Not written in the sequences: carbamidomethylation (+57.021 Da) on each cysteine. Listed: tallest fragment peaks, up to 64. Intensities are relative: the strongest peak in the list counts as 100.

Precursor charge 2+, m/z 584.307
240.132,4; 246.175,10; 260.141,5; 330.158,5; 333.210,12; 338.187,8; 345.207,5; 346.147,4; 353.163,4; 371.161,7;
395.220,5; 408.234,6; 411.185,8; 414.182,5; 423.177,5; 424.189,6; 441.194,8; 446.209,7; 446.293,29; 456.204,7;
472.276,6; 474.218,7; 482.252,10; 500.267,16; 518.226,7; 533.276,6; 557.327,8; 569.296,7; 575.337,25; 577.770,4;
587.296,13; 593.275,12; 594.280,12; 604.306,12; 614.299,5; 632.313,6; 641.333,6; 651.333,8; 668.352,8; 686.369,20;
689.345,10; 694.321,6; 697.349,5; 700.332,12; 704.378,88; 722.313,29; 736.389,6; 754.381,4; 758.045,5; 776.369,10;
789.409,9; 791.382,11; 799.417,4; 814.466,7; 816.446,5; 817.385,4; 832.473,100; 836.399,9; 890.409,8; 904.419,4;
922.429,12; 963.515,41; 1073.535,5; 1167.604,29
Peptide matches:
- GFMKEELSVK (very high)
Modifications: none
Chemical formula: C52H86N12O16S
Intensity explained: 59%
From protein: Cystathionine beta-synthase (Cbs, Q91WT9)
Protein positions: 392-401
Observed mass: 1166.599 Da
Order taken from the database: G1-F2, V9-K10
Peak assignments: internal-MK at 260.14, y3 at 333.21, y4 at 446.29, internal-KEEL at 500.27, internal-MKEE at 518.23, y5-18 at 557.33, y5 at 575.34, b5 at 593.28, y6-18 at 686.37, a6 at 694.32, y6 at 704.38, b6 at 722.31, y7-18 at 814.47, b7-18 at 817.39, y7 at 832.47, b8-18 at 904.42, b8 at 922.43, y8 at 963.52, prec at 1167.60

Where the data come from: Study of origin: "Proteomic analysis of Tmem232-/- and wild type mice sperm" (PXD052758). The biological source of the sample is Mus musculus. The sample: material: sperm from caudal epididymis; time: 8 weeks old; multiplexed genotypes: Tmem232 knockout and wild type. Digest: trypsin. Instrument of acquisition: timsTOF Pro. Where isotope peaks gave a fragment's charge, it was converted to its singly charged m/z.